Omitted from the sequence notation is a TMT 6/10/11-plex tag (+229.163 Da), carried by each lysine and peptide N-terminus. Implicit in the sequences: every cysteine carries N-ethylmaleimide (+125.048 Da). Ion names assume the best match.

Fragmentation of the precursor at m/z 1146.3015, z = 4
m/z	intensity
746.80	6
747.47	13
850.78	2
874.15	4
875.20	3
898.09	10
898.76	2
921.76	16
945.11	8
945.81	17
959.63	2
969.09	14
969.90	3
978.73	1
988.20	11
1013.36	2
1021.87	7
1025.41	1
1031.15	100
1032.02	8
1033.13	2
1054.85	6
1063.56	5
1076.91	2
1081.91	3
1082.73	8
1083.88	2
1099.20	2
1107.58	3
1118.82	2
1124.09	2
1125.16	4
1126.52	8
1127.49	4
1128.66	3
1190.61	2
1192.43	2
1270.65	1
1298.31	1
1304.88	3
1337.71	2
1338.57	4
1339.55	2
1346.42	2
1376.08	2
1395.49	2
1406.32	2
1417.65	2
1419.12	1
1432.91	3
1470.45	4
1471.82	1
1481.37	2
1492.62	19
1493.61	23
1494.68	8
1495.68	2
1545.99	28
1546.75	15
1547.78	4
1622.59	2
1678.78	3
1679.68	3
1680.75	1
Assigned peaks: b24+++ at 1031.15 | b24++ at 1545.99 | y13 at 1492.62 | b20+++ at 921.76 | b22+++ at 969.09 | b23+++ at 988.20 | b19+++ at 898.09 | y9 at 1126.52 | y13++ at 746.80 | b7 at 1063.56 | y9 iso1 at 1127.49 | y11 at 1338.57 | y15 at 1678.78 | y21++ at 1081.91 | y15 iso1 at 1679.68 | b19++ at 1346.42 | b8 at 1192.43 | y11 iso1 at 1339.55
Best match: VDIDEFDENKFVDEHEEAAAAAGEPGPDPCEVDGLLR (confidence 99%)
Modifications: only the fixed ones | Molecular formula: C193[13C]8H303N47[15N]2O71S | Theoretical neutral mass: 4581.1535 Da | Mass error: +5.1 ppm | Matched intensity: 56% | From protein: Actin-related protein 2/3 complex subunit 5-like protein (Arpc5l, Q9D898) | Protein positions: 13-49 | Species: Mus musculus | Observed mass: 4581.177 Da

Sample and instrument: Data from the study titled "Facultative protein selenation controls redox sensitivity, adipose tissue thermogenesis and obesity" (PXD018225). Organism: Mus musculus. Enzyme: trypsin. Precursors were fragmented using CID; instrument: LTQ Orbitrap Velos. Fragment masses are of low resolution, good to about 0.5 m/z.